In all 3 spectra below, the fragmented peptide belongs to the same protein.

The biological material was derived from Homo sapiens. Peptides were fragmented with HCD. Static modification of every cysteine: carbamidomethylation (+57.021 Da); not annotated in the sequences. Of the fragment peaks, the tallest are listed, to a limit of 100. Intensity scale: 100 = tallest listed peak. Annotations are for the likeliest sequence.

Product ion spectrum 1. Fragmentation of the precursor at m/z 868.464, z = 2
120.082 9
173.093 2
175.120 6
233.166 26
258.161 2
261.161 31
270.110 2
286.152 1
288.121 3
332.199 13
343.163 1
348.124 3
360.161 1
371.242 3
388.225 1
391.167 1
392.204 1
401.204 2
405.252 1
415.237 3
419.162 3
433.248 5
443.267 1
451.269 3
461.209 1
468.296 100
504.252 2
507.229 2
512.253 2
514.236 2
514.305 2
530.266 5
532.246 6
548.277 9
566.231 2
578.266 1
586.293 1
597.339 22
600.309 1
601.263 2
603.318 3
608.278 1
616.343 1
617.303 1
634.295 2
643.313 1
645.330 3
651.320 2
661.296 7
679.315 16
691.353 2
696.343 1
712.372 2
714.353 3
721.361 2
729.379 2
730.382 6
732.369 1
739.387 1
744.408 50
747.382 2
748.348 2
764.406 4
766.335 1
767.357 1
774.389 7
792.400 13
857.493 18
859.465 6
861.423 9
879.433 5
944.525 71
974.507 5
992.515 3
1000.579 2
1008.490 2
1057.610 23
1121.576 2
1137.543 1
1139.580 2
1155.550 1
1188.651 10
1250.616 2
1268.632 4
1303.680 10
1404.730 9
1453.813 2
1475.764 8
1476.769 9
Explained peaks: 175.120 y1 +R; 371.242 y3 +PV; 468.296 y4 +P; 597.339 y5 +E; 744.408 y6 +F; 857.493 y7 +I; 944.525 y8 +S; 1057.610 y9 +I; 1188.651 y10 +M; 1303.680 y11 +D; 1404.730 y12 +T; 1475.764 y13 +A; 261.161 b2 +FL; 332.199 b3 +A; 433.248 b4 +T; 548.277 b5 +D; 679.315 b6 +M; 792.400 b7 +I; 879.433 b8 +S; 992.515 b9 +I; 1139.580 b10 +F; 1268.632 b11 +E; 451.269 y4-17; 729.379 y13-18^2; 415.237 b4-18; 530.266 b5-18; 774.389 b7-18; 861.423 b8-18; 974.507 b9-18; 1121.576 b10-18; 1250.616 b11-18; 233.166 a2; 405.252 a4; 651.320 a6; 764.406 a7; 859.465 p-18^2; 173.093 internal-AT; 270.110 internal-ATD-18; 288.121 internal-ATD; 348.124 internal-TDM; 360.161 internal-DMI; 401.204 internal-LATD; 419.162 internal-ATDM; 461.209 internal-TDMI; 120.082 immonium F; 1476.769 y13+i
Hits:
1. FLATDMISIFEPPVR: 0.99

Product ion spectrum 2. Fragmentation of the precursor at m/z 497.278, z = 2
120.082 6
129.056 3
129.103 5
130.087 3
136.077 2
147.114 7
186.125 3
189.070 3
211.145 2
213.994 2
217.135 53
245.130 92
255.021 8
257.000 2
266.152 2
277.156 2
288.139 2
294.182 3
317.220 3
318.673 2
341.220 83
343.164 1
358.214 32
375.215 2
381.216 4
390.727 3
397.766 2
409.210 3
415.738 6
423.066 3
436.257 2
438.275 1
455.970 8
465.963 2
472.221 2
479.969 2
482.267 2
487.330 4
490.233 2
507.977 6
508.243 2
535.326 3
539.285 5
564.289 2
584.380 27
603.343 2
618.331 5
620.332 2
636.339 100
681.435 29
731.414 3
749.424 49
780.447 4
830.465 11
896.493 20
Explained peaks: 147.114 y1 +K; 294.182 y2 +F; 381.216 y3 +S; 482.267 y4 +T; 539.285 y5 +G; 636.339 y6 +P; 318.673 y6^2; 749.424 y7 +L; 375.215 y7^2; 896.493 y8 +F; 245.130 b2 +PF; 358.214 b3 +L; 129.103 y1-18; 130.087 y1-17; 277.156 y2-17; 618.331 y6-18; 731.414 y7-18; 217.135 a2; 211.145 internal-LP; 343.164 internal-PGTS; 490.233 internal-PGTSF; 120.082 immonium F
Hits:
1. PFLPGTSFK: 0.99

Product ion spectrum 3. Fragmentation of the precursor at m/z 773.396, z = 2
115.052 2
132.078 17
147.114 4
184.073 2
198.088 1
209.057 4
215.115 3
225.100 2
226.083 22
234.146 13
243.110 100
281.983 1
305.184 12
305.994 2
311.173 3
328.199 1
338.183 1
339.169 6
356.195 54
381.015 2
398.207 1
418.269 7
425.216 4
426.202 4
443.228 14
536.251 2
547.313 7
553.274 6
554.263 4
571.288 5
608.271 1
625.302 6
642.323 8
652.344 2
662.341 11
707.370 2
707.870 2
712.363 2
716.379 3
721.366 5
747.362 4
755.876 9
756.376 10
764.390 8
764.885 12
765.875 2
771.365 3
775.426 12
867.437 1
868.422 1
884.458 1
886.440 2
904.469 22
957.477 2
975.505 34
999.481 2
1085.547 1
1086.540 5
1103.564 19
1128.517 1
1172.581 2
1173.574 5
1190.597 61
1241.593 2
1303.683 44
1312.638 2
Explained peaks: 147.114 y1 +K; 234.146 y2 +S; 305.184 y3 +A; 418.269 y4 +L; 547.313 y5 +E; 662.341 y6 +D; 775.426 y7 +L; 904.469 y8 +E; 975.505 y9 +A; 1103.564 y10 +Q; 1190.597 y11 +S; 1303.683 y12 +L; 652.344 y12^2; 716.379 y13^2 +Q; 243.110 b2 +NQ; 356.195 b3 +L; 443.228 b4 +S; 571.288 b5 +Q; 642.323 b6 +A; 771.365 b7 +E; 884.458 b8 +L; 999.481 b9 +D; 1128.517 b10 +E; 1312.638 b12 +LA; 1085.547 y10-18; 1086.540 y10-17; 1172.581 y11-18; 1173.574 y11-17; 707.370 y13-18^2; 225.100 b2-18; 226.083 b2-17; 338.183 b3-18; 339.169 b3-17; 425.216 b4-18; 426.202 b4-17; 553.274 b5-18; 554.263 b5-17; 625.302 b6-17; 215.115 a2; 328.199 a3; 764.390 p-18^2; 764.885 p-17^2; 707.870 y13-18^2+i
Hits:
1. NQLSQAELDELASK: 0.99

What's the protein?
EF-hand domain-containing protein 1 (EFHC1, Q5JVL4).

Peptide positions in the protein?
PFLPGTSFK (10-18), NQLSQAELDELASK (55-68), FLATDMISIFEPPVR (443-457).

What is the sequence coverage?
38 of the 640 residues, or 6%.